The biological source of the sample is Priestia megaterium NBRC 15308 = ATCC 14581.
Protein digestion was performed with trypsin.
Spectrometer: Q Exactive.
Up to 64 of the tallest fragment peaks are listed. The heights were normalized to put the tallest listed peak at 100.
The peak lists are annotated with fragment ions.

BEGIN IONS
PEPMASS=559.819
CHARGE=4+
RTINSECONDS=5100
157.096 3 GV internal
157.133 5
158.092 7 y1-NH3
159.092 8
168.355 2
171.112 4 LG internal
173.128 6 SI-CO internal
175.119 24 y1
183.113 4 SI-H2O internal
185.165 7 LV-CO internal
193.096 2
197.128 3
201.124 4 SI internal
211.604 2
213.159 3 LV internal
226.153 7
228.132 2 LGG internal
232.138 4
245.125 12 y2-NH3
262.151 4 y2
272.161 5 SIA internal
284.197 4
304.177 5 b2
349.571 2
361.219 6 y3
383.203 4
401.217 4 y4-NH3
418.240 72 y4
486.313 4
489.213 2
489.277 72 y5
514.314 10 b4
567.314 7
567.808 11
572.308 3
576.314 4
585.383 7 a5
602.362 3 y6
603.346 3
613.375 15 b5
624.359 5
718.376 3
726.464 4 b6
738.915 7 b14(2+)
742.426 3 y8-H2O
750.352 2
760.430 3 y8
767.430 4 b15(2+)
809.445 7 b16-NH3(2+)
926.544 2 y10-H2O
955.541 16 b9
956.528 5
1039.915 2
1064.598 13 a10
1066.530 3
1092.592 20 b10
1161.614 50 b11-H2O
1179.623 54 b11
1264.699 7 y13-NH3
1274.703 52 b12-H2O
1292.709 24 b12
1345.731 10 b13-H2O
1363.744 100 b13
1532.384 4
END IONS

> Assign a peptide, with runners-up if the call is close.
RFPLVLGGDHSIAIGTLAGVSR (secure, 99%)

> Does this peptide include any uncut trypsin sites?
1 skipped, after R1.

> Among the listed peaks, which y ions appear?
y1, y2, y3, y4, y5, y6 and y8.